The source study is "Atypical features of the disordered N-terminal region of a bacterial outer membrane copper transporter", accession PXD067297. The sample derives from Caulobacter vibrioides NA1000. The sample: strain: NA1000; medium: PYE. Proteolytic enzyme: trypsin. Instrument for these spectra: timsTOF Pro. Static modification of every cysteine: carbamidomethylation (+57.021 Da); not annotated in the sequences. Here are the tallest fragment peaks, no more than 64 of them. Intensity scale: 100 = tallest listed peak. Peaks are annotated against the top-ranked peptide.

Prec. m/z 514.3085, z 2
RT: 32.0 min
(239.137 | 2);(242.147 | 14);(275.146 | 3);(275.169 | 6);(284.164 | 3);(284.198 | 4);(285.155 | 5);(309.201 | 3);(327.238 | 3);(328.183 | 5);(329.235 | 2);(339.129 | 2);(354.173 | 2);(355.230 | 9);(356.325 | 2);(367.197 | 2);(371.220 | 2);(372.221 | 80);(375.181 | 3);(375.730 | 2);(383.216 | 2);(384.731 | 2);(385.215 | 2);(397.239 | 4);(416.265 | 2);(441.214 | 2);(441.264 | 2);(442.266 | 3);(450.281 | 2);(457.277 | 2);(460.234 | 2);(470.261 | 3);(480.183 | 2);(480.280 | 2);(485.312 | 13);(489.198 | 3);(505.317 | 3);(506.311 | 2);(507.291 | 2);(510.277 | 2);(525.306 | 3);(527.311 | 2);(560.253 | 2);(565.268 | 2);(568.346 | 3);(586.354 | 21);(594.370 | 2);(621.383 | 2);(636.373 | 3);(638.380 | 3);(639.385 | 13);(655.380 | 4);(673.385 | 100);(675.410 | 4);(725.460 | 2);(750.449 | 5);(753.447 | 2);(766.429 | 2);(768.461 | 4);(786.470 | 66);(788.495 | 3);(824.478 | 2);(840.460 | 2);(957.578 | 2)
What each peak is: 673.385 -> y7, 372.221 -> y4, 786.470 -> y8, 586.354 -> y6, 242.147 -> b3, 485.312 -> y5, 355.230 -> b4, 275.169 -> y3, 284.198 -> int(GIL), 768.461 -> y8-H2O, 655.380 -> y7-H2O, 525.306 -> b6-H2O, 442.266 -> b5, 638.380 -> b7-H2O, 327.238 -> a4, 568.346 -> y6-H2O, 384.731 -> y8-H2O^2, 824.478 -> b9, 450.281 -> y9^2, 753.447 -> b8
Sequences that fit:
1) AGILSTIPAGK [99%]
Precursor mass error: -4.8 ppm
Explained intensity: 75%
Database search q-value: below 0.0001
From protein: 3-oxoacyl-[acyl-carrier-protein] reductase (CCNA_01747, A0A0H3C8Q3)
Position in protein: 200-210
Neutral mass: 1026.602 Da
Order taken from the database: A1-G2, G10-K11